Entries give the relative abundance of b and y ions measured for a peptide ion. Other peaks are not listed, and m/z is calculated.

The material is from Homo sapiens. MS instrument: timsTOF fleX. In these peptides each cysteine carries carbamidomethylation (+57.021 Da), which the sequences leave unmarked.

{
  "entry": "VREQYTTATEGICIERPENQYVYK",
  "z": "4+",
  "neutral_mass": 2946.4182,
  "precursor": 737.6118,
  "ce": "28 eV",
  "peak_list": {"389.198": [35, "b6²⁺"], "513.278": [14, "b4"], "525.764": [59, "b9²⁺"], "590.286": [34, "b10²⁺"], "598.807": [41, "y9²⁺"], "618.796": [4, "b11²⁺"], "663.328": [46, "y10²⁺"], "675.338": [44, "b12²⁺"], "676.341": [32, "b5"], "719.870": [42, "y11²⁺"], "777.389": [27, "b6"], "799.885": [100, "y12²⁺"], "856.427": [36, "y13²⁺"], "878.437": [26, "b7"], "884.938": [75, "y14²⁺"], "949.459": [84, "y15²⁺"], "949.474": [31, "b8"], "999.983": [95, "y16²⁺"], "1035.502": [25, "y17²⁺"], "1040.505": [22, "y8"], "1050.521": [12, "b9"], "1086.026": [47, "y18²⁺"], "1136.549": [12, "y19²⁺"], "1179.564": [10, "b10"], "1236.585": [4, "b11"], "1349.670": [29, "b12"]}
}

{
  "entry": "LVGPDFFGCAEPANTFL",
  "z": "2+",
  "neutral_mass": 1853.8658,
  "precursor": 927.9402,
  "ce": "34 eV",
  "peak_list": {"494.261": [58, "y4"], "629.329": [78, "b6"], "662.351": [100, "y6"], "993.450": [28, "b9"], "1022.461": [29, "y9"], "1064.487": [51, "b10"], "1193.530": [53, "b11"], "1226.551": [27, "y11"], "1361.620": [46, "b13"]}
}

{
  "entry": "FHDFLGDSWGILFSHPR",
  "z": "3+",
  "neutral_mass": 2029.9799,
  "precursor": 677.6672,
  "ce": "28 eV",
  "peak_list": {"272.172": [30, "y2"], "285.135": [53, "b2"], "378.711": [79, "y6²⁺"], "409.231": [39, "y3"], "435.253": [60, "y7²⁺"], "496.263": [45, "y4"], "553.241": [60, "b9²⁺"], "556.804": [65, "y9²⁺"], "638.293": [61, "b11²⁺"], "643.331": [40, "y5"], "660.314": [100, "b5"], "686.344": [49, "y12²⁺"], "717.336": [12, "b6"], "756.415": [29, "y6"], "832.362": [44, "b7"], "869.499": [43, "y7"], "873.934": [52, "y15²⁺"], "880.415": [34, "b15²⁺"], "919.394": [47, "b8"], "926.521": [41, "y8"], "1105.474": [34, "b9"], "1112.600": [41, "y9"], "1162.495": [7, "b10"], "1275.579": [18, "b11"]}
}

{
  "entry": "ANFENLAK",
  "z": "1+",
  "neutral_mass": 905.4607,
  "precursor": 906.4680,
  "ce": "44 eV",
  "peak_list": {"331.234": [57, "y3"], "462.198": [29, "b4"], "574.320": [70, "y5"], "576.241": [100, "b5"], "689.325": [95, "b6"], "721.388": [62, "y6"], "760.362": [36, "b7"], "835.431": [21, "y7"]}
}

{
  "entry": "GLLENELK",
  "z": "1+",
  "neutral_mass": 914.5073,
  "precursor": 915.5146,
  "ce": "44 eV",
  "peak_list": {"503.282": [53, "y4"], "527.282": [43, "b5"], "632.325": [21, "y5"], "656.325": [45, "b6"], "769.409": [100, "b7"]}
}

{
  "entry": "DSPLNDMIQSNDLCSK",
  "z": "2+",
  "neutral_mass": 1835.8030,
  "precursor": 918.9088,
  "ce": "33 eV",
  "peak_list": {"413.203": [100, "b4"], "642.273": [53, "b6"], "823.361": [32, "y7"], "886.398": [91, "b8"], "951.420": [47, "y8"], "1064.504": [74, "y9"]}
}

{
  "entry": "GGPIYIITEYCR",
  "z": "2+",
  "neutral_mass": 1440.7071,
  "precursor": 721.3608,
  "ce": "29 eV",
  "peak_list": {"488.250": [66, "b5"], "498.213": [72, "y3"], "601.334": [39, "b6"], "627.255": [48, "y4"], "714.419": [20, "b7"], "728.303": [100, "y5"], "815.466": [42, "b8"], "841.387": [28, "y6"], "944.509": [76, "b9"], "954.471": [75, "y7"], "1117.535": [70, "y8"], "1267.603": [25, "b11"]}
}

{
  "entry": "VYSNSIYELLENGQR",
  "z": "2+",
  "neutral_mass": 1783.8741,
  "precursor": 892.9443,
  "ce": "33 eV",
  "peak_list": {"263.139": [34, "b2"], "360.199": [59, "y3"], "474.242": [60, "y4"], "551.246": [39, "b5"], "603.284": [42, "y5"], "664.330": [76, "b6"], "716.369": [14, "y6"], "827.393": [67, "b7"], "829.453": [74, "y7"], "958.495": [36, "y8"], "1121.559": [100, "y9"], "1182.604": [87, "b10"], "1234.643": [69, "y10"], "1311.647": [21, "b11"], "1522.750": [26, "y13"]}
}

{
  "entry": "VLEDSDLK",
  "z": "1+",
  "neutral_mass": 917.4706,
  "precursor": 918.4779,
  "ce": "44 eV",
  "peak_list": {"342.202": [14, "b3"], "375.224": [52, "y3"], "462.256": [100, "y4"], "577.283": [43, "y5"], "659.288": [28, "b6"], "706.325": [57, "y6"], "772.372": [39, "b7"]}
}

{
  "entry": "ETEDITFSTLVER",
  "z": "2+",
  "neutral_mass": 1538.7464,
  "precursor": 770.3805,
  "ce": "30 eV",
  "peak_list": {"304.162": [47, "y2"], "403.230": [25, "y3"], "475.167": [26, "b4"], "516.314": [16, "y4"], "588.251": [100, "b5"], "617.362": [21, "y5"], "689.299": [26, "b6"], "704.394": [62, "y6"], "836.367": [32, "b7"], "851.462": [32, "y7"], "923.399": [26, "b8"], "952.510": [52, "y8"], "1065.594": [64, "y9"], "1180.621": [33, "y10"], "1309.663": [19, "y11"]}
}

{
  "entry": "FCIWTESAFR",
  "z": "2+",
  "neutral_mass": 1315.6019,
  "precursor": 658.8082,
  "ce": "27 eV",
  "peak_list": {"308.106": [51, "b2"], "322.187": [6, "y2"], "393.224": [10, "y3"], "421.190": [50, "b3"], "480.257": [15, "y4"], "607.270": [21, "b4"], "609.299": [28, "y5"], "708.317": [5, "b5"], "710.347": [58, "y6"], "837.360": [12, "b6"], "896.426": [100, "y7"], "924.392": [4, "b7"], "995.429": [3, "b8"], "1009.510": [50, "y8"], "1142.498": [2, "b9"], "1169.541": [4, "y9"]}
}

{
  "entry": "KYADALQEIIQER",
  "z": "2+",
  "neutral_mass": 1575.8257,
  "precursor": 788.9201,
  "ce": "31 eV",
  "peak_list": {"432.220": [100, "y3"], "478.230": [59, "b4"], "549.267": [66, "b5"], "658.388": [67, "y5"], "787.431": [60, "y6"], "790.409": [89, "b7"], "915.489": [48, "y7"], "919.452": [26, "b8"], "1028.573": [75, "y8"], "1032.536": [32, "b9"], "1214.638": [25, "y10"], "1402.721": [25, "b12"], "1448.738": [63, "y12"]}
}

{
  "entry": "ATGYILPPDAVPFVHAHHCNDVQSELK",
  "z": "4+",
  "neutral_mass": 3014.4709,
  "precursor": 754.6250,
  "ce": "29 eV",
  "peak_list": {"393.177": [15, "b4"], "506.261": [100, "b5"], "615.283": [73, "y10²⁺"], "619.345": [58, "b6"], "719.331": [39, "y12²⁺"], "837.394": [74, "y14²⁺"], "928.477": [26, "b9"], "959.455": [63, "y16²⁺"], "999.515": [15, "b10"], "1092.499": [30, "y9"], "1150.547": [33, "y20²⁺"], "1199.074": [49, "y21²⁺"], "1366.617": [14, "y11"]}
}

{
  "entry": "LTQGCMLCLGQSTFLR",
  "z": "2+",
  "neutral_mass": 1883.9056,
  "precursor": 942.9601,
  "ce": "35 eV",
  "peak_list": {"435.271": [100, "y3"], "536.319": [57, "y4"], "623.351": [61, "y5"], "804.374": [12, "b7"], "808.431": [49, "y7"], "921.515": [66, "y8"], "964.405": [55, "b8"], "1081.546": [47, "y9"], "1134.510": [11, "b10"], "1194.630": [66, "y10"], "1262.569": [77, "b11"], "1325.670": [65, "y11"], "1542.723": [11, "y13"]}
}